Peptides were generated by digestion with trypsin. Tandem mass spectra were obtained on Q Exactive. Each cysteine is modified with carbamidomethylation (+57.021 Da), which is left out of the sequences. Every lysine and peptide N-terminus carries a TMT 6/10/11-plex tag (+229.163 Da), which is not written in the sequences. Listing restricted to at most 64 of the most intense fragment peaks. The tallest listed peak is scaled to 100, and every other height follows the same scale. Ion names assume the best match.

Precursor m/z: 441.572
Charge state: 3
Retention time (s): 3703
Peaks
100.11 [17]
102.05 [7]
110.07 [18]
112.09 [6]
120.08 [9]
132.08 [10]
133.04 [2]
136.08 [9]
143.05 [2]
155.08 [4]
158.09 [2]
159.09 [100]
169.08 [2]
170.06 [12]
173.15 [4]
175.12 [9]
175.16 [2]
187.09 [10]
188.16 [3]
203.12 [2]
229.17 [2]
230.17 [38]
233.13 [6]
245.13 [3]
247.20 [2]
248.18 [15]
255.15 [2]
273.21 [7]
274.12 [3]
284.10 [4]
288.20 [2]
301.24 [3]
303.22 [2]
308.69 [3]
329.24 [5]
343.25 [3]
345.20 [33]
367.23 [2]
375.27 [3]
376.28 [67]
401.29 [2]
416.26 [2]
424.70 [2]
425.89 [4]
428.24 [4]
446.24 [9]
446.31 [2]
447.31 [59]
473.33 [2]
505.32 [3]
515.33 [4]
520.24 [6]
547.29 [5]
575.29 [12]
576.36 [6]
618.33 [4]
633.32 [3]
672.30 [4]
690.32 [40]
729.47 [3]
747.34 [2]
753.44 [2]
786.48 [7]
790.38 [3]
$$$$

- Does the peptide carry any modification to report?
  Yes. What should be reported: deamidation on N1.

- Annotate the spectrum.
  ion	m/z
imm E	102.05
imm W	159.09
tag ion	230.17
y3-NH3++	308.69
b1	345.20
y1	376.28
b2-H2O	428.24
b2	446.24
y2	447.31
a3	547.29
b3	575.29
b4-H2O	672.30
b4	690.32

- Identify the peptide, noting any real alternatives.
  N(deam)TEDWAK (firm, 99%)